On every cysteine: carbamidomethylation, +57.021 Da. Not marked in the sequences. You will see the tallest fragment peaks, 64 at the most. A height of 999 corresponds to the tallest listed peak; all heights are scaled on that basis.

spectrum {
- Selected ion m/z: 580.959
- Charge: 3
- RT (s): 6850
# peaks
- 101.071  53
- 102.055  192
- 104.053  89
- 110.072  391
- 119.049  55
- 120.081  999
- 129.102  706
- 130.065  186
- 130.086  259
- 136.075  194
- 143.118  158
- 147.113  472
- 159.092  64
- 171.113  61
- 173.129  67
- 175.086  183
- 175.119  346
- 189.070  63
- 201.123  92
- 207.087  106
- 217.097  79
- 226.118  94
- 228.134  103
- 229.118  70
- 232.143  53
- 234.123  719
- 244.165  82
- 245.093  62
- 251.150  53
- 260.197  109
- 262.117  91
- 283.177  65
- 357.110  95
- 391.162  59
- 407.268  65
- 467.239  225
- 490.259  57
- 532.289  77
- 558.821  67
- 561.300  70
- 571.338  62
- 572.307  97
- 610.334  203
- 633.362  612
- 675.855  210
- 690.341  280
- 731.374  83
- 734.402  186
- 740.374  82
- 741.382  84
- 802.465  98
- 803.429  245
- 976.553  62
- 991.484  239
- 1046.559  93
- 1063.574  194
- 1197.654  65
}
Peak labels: 147.113 is y1 +K | 260.197 is y2 +L | 407.268 is y3 +F | 633.362 is y5 +PE | 734.402 is y6 +T | 976.553 is y8 +NK | 1063.574 is y9 +S | 532.289 is y9++ | 610.334 is y11++ +GV | 675.855 is y12++ +M | 740.374 is y13++ +E | 262.117 is b2 +NF | 391.162 is b3 +E | 129.102 is y1-H2O | 130.086 is y1-NH3 | 1046.559 is y9-NH3 | 731.374 is y13-H2O++ | 245.093 is b2-NH3 | 234.123 is a2 | 189.070 is int. MG | 102.055 is immonium E | 104.053 is immonium M | 120.081 is immonium F
Suggested sequence: NFEMGVSNKTPEFLK (0.99)
Calculated mass: 1739.8553 Da
Matched intensity: 57%
Backbone bonds with an ion: 10 of 14
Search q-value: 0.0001
Measured neutral mass: 1739.855 Da

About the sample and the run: Proteins were subjected to digestion with trypsin. The measurements were made on Q Exactive.